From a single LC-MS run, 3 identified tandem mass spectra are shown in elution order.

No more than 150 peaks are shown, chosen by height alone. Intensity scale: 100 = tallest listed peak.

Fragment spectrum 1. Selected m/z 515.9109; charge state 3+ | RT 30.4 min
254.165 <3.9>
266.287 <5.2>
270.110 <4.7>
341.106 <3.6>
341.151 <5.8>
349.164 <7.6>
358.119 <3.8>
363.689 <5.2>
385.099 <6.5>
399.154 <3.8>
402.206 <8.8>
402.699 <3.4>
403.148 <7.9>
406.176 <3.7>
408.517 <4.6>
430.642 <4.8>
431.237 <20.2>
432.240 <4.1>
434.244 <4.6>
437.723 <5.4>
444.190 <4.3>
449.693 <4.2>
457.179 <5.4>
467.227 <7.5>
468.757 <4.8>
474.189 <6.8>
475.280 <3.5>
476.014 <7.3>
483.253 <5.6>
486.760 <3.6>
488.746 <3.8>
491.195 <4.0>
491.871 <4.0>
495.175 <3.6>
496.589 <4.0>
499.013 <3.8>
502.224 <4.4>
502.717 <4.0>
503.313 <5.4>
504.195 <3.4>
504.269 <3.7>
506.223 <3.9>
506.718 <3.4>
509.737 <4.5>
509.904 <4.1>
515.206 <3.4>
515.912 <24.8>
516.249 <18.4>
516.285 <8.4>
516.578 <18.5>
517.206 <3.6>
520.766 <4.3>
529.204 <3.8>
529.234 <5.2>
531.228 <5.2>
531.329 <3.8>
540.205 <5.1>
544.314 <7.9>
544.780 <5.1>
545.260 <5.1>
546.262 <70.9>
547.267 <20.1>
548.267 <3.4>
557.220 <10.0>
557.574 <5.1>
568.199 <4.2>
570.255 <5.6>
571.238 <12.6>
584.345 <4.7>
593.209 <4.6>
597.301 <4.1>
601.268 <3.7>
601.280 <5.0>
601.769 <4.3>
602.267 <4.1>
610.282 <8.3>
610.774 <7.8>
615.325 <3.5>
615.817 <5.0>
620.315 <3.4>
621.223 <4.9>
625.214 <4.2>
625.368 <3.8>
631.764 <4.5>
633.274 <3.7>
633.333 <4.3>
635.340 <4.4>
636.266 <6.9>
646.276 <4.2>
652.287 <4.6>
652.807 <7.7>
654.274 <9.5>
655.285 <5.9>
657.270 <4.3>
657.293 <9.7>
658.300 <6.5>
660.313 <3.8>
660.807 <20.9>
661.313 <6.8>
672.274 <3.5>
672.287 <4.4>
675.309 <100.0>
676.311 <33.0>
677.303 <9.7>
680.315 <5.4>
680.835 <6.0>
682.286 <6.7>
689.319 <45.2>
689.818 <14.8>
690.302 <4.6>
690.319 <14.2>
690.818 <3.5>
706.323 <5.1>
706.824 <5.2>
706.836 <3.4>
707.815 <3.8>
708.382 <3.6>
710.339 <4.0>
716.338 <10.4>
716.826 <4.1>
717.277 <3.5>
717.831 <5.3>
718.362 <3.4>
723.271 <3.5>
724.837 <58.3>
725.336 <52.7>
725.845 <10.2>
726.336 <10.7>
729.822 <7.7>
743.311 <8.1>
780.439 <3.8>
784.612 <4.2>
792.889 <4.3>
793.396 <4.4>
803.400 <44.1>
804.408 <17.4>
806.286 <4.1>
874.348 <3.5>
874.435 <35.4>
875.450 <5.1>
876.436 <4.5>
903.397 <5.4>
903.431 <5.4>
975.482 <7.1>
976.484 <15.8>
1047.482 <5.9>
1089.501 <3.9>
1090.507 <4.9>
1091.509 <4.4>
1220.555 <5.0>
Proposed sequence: PAGTEDTAKEDAANR, probability 99%
Calculated mass: 1544.7067 Da
Intensity explained: 57%
Assigned peaks: y4 at 431.237; y5 +D at 546.262; y6 +E at 675.309; y7 +K at 803.400; y7(2+) at 402.206; y8 +A at 874.435; y8(2+) at 437.723; y9 +T at 975.482; y10 +D at 1090.507; y11(2+) +E at 610.282; y12(2+) +T at 660.807; y13(2+) +G at 689.319; y14(2+) +A at 724.837; b6 at 571.238; b7 +T at 672.287; b8 +A at 743.311; y5-NH3 at 529.234; y6-H2O at 657.293; y11-H2O(2+) at 601.280; y11-NH3(2+) at 601.769; y12-NH3(2+) at 652.287; y13-H2O(2+) at 680.315; b7-H2O at 654.274; b14-H2O(2+) at 677.303; parent-H2O(3+) at 509.904; parent(3+) at 515.912; internal-GTED at 403.148; y4+i at 432.240; parent(3+)+i at 516.249; y5+i at 547.267; y5+2i at 548.267; y11-NH3(2+)+i at 602.267; y6-H2O+i at 658.300; y12(2+)+i at 661.313; y6+i at 676.311; y13(2+)+i at 689.818; y13(2+)+2i at 690.319; y13(2+)+3i at 690.818; y14(2+)+i at 725.336; y7+i at 804.408; y10+i at 1091.509

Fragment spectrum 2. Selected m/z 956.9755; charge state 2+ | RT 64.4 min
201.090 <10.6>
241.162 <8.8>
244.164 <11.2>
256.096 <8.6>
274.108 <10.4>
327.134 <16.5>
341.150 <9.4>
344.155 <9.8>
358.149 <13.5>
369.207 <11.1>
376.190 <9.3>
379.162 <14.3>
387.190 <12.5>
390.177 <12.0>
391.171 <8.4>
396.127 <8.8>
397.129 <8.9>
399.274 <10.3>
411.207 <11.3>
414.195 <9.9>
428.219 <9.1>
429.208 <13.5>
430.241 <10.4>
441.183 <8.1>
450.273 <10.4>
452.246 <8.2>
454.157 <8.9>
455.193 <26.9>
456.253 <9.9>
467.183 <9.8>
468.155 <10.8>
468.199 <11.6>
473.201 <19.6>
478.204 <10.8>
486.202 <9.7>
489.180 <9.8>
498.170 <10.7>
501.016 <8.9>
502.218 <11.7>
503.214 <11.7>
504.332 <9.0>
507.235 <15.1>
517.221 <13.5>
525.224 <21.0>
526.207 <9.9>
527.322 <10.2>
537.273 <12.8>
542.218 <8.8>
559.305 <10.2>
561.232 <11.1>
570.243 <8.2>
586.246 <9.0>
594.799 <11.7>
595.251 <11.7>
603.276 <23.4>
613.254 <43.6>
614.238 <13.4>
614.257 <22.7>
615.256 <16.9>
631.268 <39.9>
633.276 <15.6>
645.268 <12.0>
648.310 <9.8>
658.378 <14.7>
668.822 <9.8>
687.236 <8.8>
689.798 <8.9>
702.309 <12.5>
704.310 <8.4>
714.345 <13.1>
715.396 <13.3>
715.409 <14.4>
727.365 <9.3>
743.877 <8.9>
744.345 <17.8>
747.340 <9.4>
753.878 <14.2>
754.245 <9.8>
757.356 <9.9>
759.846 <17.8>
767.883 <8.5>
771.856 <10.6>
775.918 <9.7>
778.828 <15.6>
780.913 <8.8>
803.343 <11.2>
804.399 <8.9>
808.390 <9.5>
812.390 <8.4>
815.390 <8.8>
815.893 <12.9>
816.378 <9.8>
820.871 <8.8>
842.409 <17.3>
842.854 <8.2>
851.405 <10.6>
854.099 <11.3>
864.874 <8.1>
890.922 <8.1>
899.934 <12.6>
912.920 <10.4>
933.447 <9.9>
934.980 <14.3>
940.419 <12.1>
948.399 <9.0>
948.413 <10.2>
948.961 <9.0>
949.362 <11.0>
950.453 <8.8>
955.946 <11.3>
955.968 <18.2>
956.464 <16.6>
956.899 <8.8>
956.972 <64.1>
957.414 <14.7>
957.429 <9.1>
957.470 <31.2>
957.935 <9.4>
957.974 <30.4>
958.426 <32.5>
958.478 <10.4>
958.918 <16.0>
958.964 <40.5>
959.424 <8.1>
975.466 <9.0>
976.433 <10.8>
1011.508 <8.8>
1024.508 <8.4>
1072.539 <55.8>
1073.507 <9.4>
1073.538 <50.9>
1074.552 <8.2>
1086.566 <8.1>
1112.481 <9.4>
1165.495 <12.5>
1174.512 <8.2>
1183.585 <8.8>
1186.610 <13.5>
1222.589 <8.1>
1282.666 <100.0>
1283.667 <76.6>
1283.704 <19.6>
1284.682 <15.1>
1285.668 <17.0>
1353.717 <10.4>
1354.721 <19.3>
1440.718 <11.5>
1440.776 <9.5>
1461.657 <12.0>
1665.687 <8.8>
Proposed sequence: ESGAQSAPLPMEGVDISPK, probability 99%
Calculated mass: 1911.9248 Da
Intensity explained: 35%
Assigned peaks: y2 +PK at 244.164; y5 +DIS at 559.305; y6 +V at 658.378; y7 +G at 715.396; y9 +ME at 975.466; y10 +P at 1072.539; y12 +PL at 1282.666; y13 +A at 1353.717; y14 +S at 1440.718; b3 +ESG at 274.108; b5 +AQ at 473.201; b7 +SA at 631.268; b3-H2O at 256.096; b4-H2O at 327.134; b5-H2O at 455.193; b6-H2O at 542.218; b7-H2O at 613.254; b7-NH3 at 614.238; a7 at 603.276; parent(2+) at 956.972; internal-SGAQ at 344.155; b7-H2O+i at 614.257; b7-H2O+2i at 615.256; parent(2+)+i at 957.470; parent(2+)+2i at 957.974; parent(2+)+3i at 958.478; y10+i at 1073.538; y12+i at 1283.667

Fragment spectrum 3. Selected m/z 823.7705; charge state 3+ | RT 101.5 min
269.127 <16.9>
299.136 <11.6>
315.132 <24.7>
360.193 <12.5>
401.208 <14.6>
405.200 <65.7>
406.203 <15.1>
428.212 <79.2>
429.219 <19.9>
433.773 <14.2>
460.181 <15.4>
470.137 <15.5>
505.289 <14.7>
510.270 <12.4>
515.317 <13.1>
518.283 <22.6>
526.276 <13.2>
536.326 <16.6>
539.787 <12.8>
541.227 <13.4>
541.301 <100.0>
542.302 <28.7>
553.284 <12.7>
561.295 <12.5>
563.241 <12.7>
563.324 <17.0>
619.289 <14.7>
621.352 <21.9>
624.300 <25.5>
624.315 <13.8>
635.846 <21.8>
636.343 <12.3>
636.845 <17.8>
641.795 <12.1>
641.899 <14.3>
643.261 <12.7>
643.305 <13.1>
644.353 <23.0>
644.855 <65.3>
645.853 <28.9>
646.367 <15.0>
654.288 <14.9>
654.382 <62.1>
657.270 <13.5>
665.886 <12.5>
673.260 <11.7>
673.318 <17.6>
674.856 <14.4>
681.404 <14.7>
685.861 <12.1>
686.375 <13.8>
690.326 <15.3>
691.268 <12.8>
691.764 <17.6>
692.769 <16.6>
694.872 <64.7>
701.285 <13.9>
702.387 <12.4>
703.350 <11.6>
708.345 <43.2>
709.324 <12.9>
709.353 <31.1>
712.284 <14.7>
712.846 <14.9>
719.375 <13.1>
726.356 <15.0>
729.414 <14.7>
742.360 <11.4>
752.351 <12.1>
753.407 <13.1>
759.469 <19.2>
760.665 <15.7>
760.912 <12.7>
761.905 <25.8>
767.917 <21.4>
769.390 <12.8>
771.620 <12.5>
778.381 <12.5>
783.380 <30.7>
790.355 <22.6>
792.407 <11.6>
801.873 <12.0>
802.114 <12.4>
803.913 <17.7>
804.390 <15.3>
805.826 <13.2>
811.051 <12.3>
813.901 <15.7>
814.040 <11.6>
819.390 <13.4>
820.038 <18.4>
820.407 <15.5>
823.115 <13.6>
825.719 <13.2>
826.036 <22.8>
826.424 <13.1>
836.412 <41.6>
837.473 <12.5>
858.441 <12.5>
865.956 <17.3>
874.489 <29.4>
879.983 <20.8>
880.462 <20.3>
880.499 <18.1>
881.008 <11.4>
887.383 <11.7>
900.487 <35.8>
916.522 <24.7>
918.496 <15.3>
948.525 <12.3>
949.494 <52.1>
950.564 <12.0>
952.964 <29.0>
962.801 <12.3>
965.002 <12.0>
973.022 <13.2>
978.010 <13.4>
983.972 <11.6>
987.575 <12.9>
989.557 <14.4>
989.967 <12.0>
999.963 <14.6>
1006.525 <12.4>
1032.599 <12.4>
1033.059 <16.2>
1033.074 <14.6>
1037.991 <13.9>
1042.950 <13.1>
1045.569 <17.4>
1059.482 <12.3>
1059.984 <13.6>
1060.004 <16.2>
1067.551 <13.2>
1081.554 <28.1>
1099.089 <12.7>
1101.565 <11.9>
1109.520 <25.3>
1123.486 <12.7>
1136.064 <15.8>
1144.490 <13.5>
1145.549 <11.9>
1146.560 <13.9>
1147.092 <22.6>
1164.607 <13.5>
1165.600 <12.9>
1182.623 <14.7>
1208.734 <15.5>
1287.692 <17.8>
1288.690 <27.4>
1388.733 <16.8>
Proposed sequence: AGADIIITYYTPQLLQW(+3.99)LKEE, probability 90%
Calculated mass: 2468.2839 Da
Intensity explained: 34%
Assigned peaks: y3 +KEE at 405.200; y4 +L at 518.283; y5 +W(+3.99) at 708.345; y6 +Q at 836.412; y7 +L at 949.494; y10 +PQL at 1287.692; y10(2+) at 644.353; y11 +T at 1388.733; y11(2+) at 694.872; y15(2+) at 965.002; b4 at 315.132; b5 +I at 428.212; b6 +I at 541.301; b7 +I at 654.382; b9 +TY at 918.496; b10 +Y at 1081.554; b11 +T at 1182.623; y6-NH3 at 819.390; y8-NH3 at 1045.569; y10-NH3(2+) at 635.846; y11-H2O(2+) at 685.861; b9-H2O at 900.487; b11-H2O at 1164.607; y3+i at 406.203; b5+i at 429.219; b6+i at 542.302; y10-NH3(2+)+i at 636.343; y10-NH3(2+)+2i at 636.845; y5+i at 709.353; b11-H2O+i at 1165.600; y10+i at 1288.690

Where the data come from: The sample is from Homo sapiens. Sample details: material: cerebral cortex; clinical group: Alzheimer disease; extract: sarkosyl-insoluble fraction. The proteins had been digested by trypsin. Acquisition was done on timsTOF Pro.